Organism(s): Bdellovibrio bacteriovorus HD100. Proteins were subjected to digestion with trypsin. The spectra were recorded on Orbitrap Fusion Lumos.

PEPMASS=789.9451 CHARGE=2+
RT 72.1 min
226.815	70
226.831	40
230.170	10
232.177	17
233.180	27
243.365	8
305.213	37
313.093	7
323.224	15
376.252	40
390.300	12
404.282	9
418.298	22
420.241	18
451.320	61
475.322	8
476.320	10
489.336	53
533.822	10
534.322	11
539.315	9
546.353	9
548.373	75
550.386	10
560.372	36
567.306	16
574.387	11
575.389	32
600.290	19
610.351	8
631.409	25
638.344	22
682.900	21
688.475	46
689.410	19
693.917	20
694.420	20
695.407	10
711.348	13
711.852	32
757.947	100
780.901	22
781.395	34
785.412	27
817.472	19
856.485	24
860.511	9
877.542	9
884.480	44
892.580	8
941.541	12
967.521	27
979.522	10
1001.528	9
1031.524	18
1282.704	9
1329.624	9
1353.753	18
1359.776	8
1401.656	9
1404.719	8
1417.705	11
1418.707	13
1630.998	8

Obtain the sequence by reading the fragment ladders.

Since the precursor at m/z 789.9451 has charge 2+, its neutral mass is 1577.876 Da.

y series, C-terminal end first, starting from the mass of water plus a proton (19.018):
y1 451.320: +432.302 = K(+304.21)
y2 548.373: +97.053 = P
y3 695.407: +147.034 = M(+15.99)
y5 941.541: +246.134 = possibly F + V
Last y -> MH+ (whole peptide): 637.34 = possibly F + W, after taking off the terminal +304.21

The b ladder begins at 1.007 (a proton) and is read from the N-terminus:
b1 420.241: +419.234 = D with the terminal +304.21
b2 567.306: +147.065 = F
b3 638.344: +71.038 = A
b4 785.412: +147.068 = F
b5 884.480: +99.068 = V
b6 1031.524: +147.044 = M(+15.99)
Step from the last b ion to MH+ less water: 529.35 = possibly K(+304.21) + P

The matched sequence, (+304.21)-DFAFVM(+15.99)PK(+304.21), has a theoretical mass of 1577.877 Da.

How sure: 99%
Peaks accounted for: 757.947 is parent-CH4SO++; 548.373 is y2; 451.320 is y1; 884.480 is b5; 305.213 is intact tag; 967.521 is b6-CH4SO; 785.412 is b4; 631.409 is y3-CH4SO; 856.485 is a5; 638.344 is b3; 420.241 is b1; 1031.524 is b6; 567.306 is b2; 941.541 is y5; 695.407 is y3; 877.542 is y5-CH4SO; 539.315 is a2; 610.351 is a3